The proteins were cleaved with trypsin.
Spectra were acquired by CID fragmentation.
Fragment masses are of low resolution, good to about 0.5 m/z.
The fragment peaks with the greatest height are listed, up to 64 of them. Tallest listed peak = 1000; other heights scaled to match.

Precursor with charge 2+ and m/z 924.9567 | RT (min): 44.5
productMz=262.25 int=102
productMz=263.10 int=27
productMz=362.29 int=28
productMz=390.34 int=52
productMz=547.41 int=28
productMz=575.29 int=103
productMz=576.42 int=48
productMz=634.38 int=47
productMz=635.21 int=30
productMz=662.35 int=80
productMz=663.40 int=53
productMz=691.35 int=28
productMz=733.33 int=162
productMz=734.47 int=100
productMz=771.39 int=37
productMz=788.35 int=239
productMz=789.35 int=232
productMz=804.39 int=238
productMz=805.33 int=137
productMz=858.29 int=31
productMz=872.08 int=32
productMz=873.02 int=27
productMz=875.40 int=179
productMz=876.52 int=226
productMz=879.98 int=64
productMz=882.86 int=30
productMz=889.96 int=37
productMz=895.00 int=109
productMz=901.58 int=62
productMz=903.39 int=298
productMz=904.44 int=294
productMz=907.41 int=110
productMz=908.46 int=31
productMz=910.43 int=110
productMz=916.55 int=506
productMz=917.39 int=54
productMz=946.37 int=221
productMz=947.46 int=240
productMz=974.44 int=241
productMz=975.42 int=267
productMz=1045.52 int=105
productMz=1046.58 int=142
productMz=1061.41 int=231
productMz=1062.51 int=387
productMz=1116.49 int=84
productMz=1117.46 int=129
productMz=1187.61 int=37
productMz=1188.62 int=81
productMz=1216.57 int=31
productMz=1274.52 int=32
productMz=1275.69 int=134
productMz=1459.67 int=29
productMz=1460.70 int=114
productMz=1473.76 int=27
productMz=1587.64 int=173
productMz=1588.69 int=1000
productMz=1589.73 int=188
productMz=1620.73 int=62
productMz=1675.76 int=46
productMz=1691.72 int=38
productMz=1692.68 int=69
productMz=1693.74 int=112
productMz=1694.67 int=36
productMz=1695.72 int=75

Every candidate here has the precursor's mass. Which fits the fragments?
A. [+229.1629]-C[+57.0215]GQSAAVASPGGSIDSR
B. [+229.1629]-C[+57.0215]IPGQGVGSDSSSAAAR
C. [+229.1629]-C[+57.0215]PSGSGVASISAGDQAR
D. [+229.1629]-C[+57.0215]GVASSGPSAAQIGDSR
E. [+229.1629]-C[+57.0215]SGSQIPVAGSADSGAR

Candidate A: [+229.1629]-C[+57.0215]GQSAAVASPGGSIDSR. For the b and y ions, the match counts are 20 for A, 3 for B, 5 for C, 6 for D and 5 for E.

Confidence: confident
Peak labels: 262.25 y2; 362.29 a1; 390.34 b1; 575.29 b3; 576.42 b3+i; 662.35 b4; 691.35 y7; 733.33 b5; 734.47 b5+i; 771.39 y8-17; 788.35 y8; 804.39 b6; 805.33 b6+i; 858.29 y9-17; 875.40 y9; 903.39 b7; 946.37 y10; 974.44 b8; 1045.52 y11; 1061.41 b9; 1116.49 y12; 1274.52 y14; 1459.67 y16; 1587.64 b15